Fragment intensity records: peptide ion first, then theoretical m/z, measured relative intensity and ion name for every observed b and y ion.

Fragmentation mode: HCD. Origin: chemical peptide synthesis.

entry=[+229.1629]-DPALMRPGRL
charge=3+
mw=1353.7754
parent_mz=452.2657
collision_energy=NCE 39
Mass	rel_int [%]	ion
132.1019	6	y1
221.6423	3	y4^2+
288.2030	2	y2
345.1971	100	b1
365.2130	3	y6^2+
421.7551	2	y7^2+
442.2773	36	y4
457.2600	9	b6^2+
505.8000	97	y9^2+
513.2870	58	b3
534.2971	4	b8^2+
598.3784	9	y5
626.3711	26	b4
729.4188	3	y6
757.4116	4	b5

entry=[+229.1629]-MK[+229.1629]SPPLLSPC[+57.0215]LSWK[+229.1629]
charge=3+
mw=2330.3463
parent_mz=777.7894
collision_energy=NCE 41
Mass	rel_int [%]	ion
359.7379	14	b2^2+
361.2107	13	b1
376.2757	76	y1
403.2539	67	b3^2+
451.7803	19	b4^2+
500.3067	10	b5^2+
510.2809	6	y6^2+
556.8488	100	b6^2+
562.3550	57	y2
613.3907	33	b7^2+
649.3871	90	y3
656.9068	17	b8^2+
705.4332	1	b9^2+
718.4686	29	b2
762.4711	37	y4
763.9338	1	y11^2+
805.5006	37	b3
902.5534	3	b4
922.5018	23	y5
1019.5546	38	y6
1106.5865	13	y7
1112.6902	16	b6
1219.6707	3	y8
1225.7743	8	b7
1312.8063	5	b8
1332.7548	1	y9
1429.8075	1	y10
1526.8602	1	y11

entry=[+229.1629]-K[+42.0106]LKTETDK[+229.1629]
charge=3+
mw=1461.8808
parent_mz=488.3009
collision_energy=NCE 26
Mass	rel_int [%]	ion
321.2310	49	b3^2+
371.7549	19	b4^2+
376.2757	33	y1
411.7239	3	y5^2+
436.2762	56	b5^2+
486.8000	12	b6^2+
491.3027	35	y2
544.3135	7	b7^2+
592.3503	100	y3
641.4548	9	b3
721.3929	20	y4
822.4406	18	y5

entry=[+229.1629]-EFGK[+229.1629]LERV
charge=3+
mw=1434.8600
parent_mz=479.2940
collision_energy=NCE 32
Mass	rel_int [%]	ion
118.0863	4	y1
274.1874	26	y2
359.2128	17	b1
403.2299	3	y3
460.7839	59	b4^2+
465.8003	6	y6^2+
506.2812	5	b2
516.3140	4	y4
517.3259	56	b5^2+
539.3345	31	y7^2+
581.8472	100	b6^2+